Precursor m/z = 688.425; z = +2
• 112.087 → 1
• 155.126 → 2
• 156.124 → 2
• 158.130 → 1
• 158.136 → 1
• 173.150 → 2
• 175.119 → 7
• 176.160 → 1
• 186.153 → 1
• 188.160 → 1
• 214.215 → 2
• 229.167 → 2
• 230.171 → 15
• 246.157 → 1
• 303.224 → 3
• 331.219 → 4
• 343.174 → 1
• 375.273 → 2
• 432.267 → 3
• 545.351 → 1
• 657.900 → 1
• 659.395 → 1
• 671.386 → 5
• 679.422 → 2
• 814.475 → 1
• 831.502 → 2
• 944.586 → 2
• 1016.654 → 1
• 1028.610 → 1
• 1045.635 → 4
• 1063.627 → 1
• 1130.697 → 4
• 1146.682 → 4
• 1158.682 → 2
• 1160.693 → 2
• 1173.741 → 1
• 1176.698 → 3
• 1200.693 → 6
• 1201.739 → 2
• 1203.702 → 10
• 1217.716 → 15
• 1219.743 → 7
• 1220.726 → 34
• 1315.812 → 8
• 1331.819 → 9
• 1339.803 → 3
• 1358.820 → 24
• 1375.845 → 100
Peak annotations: 175.12 y(1) +R | 246.16 y(2) +A | 831.50 y(5) +NK(+229.16)N | 944.59 y(6) +I | 1045.64 y(7) +T | 331.22 b(1) +(+229.16)-T | 432.27 b(2) +T | 545.35 b(3) +I | 659.40 b(4) +N | 1016.65 b(5) +K(+229.16) | 1130.70 b(6) +N | 1201.74 b(7) +A | 343.17 y(3)-NH3 | 814.48 y(5)-NH3 | 1028.61 y(7)-NH3 | 303.22 a(1) | 1173.74 a(7) | 679.42 precursor-H2O++ | 1375.85 precursor | 112.09 immonium R-NH3 | 230.17 whole tag
Interpretation: (+229.16)-TTINK(+229.16)NAR (90%)
Modified residues: a TMT 6/10/11-plex tag on the N-terminus and a TMT 6/10/11-plex tag on K5; Molecular formula: C53[13C]8H108N16[15N]2O17; Calculated monoisotopic mass: 1374.8349 Da; Explained intensity: 51%; Bond coverage: 7 of 7; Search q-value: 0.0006; Protein: Large ribosomal subunit protein eL28 (RPL28, P46779); Position in protein: 80-87; Protein's organism: Homo sapiens; Measured neutral mass: 1374.835 Da; Order not shown by the fragments: none

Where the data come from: The sample under study is from Homo sapiens. Sample conditions: strain: iPSC line with NKX2-1 GFP and SFTPC tdTomato reporters; material: iPSC-derived alveolar epithelial type 2 cells; genotype: doxycycline-inducible KRAS G12D in AAVS1; extract: whole proteome; tmt mix: doxycycline vs vehicle. enzyme=trypsin. Tandem mass spectra were obtained on Q Exactive HF-X. Processing: isotope clusters collapsed and converted to charge 1; other peaks left as measured.